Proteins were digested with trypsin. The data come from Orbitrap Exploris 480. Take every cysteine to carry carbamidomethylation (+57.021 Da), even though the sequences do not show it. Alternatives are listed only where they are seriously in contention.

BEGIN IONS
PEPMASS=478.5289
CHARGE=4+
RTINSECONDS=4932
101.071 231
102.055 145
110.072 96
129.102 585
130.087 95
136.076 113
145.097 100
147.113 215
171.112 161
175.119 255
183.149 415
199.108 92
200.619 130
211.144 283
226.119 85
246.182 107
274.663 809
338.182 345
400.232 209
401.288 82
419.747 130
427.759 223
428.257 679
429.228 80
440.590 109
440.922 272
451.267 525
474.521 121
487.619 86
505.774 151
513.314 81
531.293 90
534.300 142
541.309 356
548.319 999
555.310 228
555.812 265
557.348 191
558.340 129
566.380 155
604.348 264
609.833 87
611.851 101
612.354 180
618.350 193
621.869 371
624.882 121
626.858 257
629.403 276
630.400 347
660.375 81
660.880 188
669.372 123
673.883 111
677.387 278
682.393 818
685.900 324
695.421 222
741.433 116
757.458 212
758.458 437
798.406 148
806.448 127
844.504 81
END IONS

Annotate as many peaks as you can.
175.12 is y1 +R, 338.18 is y2 +Y, 451.27 is y3 +L, 548.32 is y4 +P, 274.66 is y4++, 844.50 is y7 +PAK, 557.35 is y9++ +IR, 621.87 is y10++ +E, 685.90 is y11++ +Q, 541.31 is b5, 669.37 is b6 +Q, 798.41 is b7 +E, 534.30 is b9++ +IR, 618.35 is b11++ +PA, 682.39 is b12++ +K, 487.62 is b13+++ +P, 531.29 is y4-NH3, 677.39 is y11-NH3++, 609.83 is b11-NH3++, 673.88 is b12-NH3++, 513.31 is a5, 183.15 is PL-CO internal, 211.14 is PL internal, 101.07 is imm(Q), 102.06 is imm(E), 136.08 is imm(Y)

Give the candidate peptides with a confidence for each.
1. DRGVLQEIRPAKPLYR 0.99